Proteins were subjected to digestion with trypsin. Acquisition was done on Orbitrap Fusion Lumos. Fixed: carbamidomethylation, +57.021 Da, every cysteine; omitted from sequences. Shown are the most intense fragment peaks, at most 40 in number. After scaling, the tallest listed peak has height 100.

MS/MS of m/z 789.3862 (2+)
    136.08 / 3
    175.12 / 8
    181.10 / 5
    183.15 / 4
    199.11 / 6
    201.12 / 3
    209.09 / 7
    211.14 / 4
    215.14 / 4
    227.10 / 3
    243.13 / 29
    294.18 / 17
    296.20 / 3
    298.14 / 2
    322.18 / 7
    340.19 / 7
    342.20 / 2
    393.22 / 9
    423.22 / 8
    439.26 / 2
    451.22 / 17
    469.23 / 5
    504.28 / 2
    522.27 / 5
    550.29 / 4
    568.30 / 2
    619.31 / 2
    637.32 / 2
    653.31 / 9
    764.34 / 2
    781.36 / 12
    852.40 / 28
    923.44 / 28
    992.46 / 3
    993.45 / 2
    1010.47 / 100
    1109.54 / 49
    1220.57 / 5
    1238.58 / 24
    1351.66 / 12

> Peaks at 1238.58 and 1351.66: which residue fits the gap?
Observed 113.08, residue mass 113.08, matched to leucine or isoleucine (L/I).

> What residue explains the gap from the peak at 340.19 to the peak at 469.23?
Taking the difference yields 129.04, in agreement with glutamate (E), residue mass 129.04.

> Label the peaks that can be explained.
175.12 y1; 183.15 internal PL-CO; 199.11 a2; 209.09 b2-H2O; 211.14 internal PL; 215.14 internal LE-CO; 227.10 b2; 243.13 internal LE; 322.18 b3-H2O; 340.19 b3; 342.20 internal LEV; 393.22 y3; 439.26 internal PLEV; 451.22 b4-H2O; 469.23 b4; 550.29 b5-H2O; 568.30 b5; 637.32 b6-H2O; 653.31 y5; 764.34 y6-NH3; 781.36 y6; 852.40 y7; 923.44 y8; 992.46 y9-H2O; 993.45 y9-NH3; 1010.47 y9; 1109.54 y10; 1220.57 y11-H2O; 1238.58 y11; 1351.66 y12

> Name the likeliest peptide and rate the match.
EPLEVSAAQMEAFR (0.99)